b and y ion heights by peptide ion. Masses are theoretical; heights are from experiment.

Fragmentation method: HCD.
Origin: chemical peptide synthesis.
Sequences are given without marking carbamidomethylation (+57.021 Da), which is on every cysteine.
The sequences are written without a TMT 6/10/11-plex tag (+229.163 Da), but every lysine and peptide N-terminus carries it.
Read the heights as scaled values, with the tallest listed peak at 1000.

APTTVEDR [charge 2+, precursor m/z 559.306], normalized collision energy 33
175.119/1000 [y1] | 290.146/840 [y2] | 301.207/830 [b1]
398.260/20 [b2] | 409.206/30 [y7(2+)] | 419.188/30 [y3]
499.308/50 [b3] | 518.257/20 [y4] | 600.355/240 [b4]
619.305/30 [y5] | 699.424/210 [b5] | 720.352/20 [y6]
817.405/670 [y7] | 828.466/430 [b6] | 943.493/410 [b7]

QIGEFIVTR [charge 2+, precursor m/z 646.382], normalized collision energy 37
175.119/750 [y1] | 276.167/120 [y2] | 358.229/810 [b1]
375.235/90 [y3] | 471.313/260 [b2] | 488.319/60 [y4]
528.334/120 [b3] | 635.388/310 [y5] | 657.377/750 [b4]
764.430/50 [y6] | 804.445/1000 [b5] | 821.452/430 [y7]
917.529/610 [b6] | 934.536/490 [y8] | 1016.598/190 [b7]

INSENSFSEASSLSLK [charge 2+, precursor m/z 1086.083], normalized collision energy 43
343.254/760 [b1] | 376.276/1000 [y1] | 457.297/570 [b2]
489.360/350 [y2] | 544.329/310 [b3] | 576.392/550 [y3]
673.372/460 [b4] | 689.476/170 [y4] | 776.508/180 [y5]
787.415/410 [b5] | 863.540/160 [y6] | 874.447/340 [b6]
934.577/150 [y7] | 1021.515/170 [b7] | 1063.620/60 [y8]
1108.547/160 [b8] | 1150.652/90 [y9] | 1237.590/150 [b9]

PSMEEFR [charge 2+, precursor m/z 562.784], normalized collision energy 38
175.119/460 [y1] | 322.187/1000 [y2] | 414.255/90 [b2]
451.230/130 [y3] | 545.295/150 [b3] | 580.273/30 [y4]
674.338/270 [b4] | 711.313/20 [y5] | 798.345/40 [y6]
803.381/380 [b5]

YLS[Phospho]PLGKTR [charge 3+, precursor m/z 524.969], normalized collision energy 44
175.119/630 [y1] | 276.167/100 [y2] | 317.216/40 [y3(2+)]
345.727/220 [y4(2+)] | 393.234/1000 [b1] | 402.269/80 [y5(2+)]
450.795/1000 [y6(2+)] | 506.318/380 [b2] | 690.446/150 [y4]
803.530/90 [y5] | 900.583/100 [y6]

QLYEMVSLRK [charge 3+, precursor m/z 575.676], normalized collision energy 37
323.234/60 [y3(2+)] | 358.229/360 [b1] | 366.750/40 [y4(2+)]
376.276/550 [y1] | 416.284/40 [y5(2+)] | 471.313/310 [b2]
481.805/460 [y6(2+)] | 546.326/70 [y7(2+)] | 627.858/150 [y8(2+)]
634.376/200 [b3] | 675.376/90 [b9(2+)] | 684.400/1000 [y9(2+)]
732.493/70 [y4] | 763.419/700 [b4] | 831.561/50 [y5]
894.459/380 [b5] | 962.602/80 [y6] | 993.528/180 [b6]
1080.560/30 [b7] | 1091.644/70 [y7] | 1254.708/90 [y8]
1367.792/70 [y9]

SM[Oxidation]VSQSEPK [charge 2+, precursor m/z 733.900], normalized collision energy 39
317.202/200 [b1] | 376.276/80 [y1] | 464.238/80 [b2]
473.328/1000 [y2] | 563.306/40 [b3] | 602.371/80 [y3]
650.338/40 [b4] | 689.403/150 [y4] | 778.397/40 [b5]
817.462/70 [y5] | 865.429/30 [b6] | 904.494/190 [y6]
994.471/90 [b7] | 1003.562/60 [y7]

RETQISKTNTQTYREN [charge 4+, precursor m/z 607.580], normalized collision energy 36
133.061/125 [y1] | 193.639/125 [b1(2+)] | 258.161/188 [b2(2+)]
308.684/188 [b3(2+)] | 372.714/312 [b4(2+)] | 418.204/125 [y3]
429.256/188 [b5(2+)] | 434.603/125 [b7(3+)] | 468.285/188 [b8(3+)]
472.772/125 [b6(2+)] | 506.300/625 [b9(3+)] | 539.982/500 [b10(3+)]
581.268/188 [y4] | 582.669/1000 [b11(3+)] | 616.362/938 [b3]
670.706/312 [b13(3+)] | 682.315/812 [y5] | 742.389/250 [y10(2+)]
744.420/125 [b4] | 758.946/125 [b9(2+)] | 785.905/625 [y11(2+)]
810.374/312 [y6] | 842.447/250 [y12(2+)] | 906.476/62 [y13(2+)]
911.422/188 [y7] | 957.000/125 [y14(2+)] | 1025.465/188 [y8]
1126.512/125 [y9]

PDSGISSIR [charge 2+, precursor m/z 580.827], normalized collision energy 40
175.119/900 [y1] | 288.203/80 [y2] | 375.235/50 [y3]
442.250/720 [b2] | 462.267/60 [y4] | 529.282/80 [b3]
586.303/380 [b4] | 632.373/100 [y6] | 699.387/290 [b5]
719.405/1000 [y7] | 786.419/220 [b6] | 834.432/90 [y8]
873.452/400 [b7] | 986.536/210 [b8]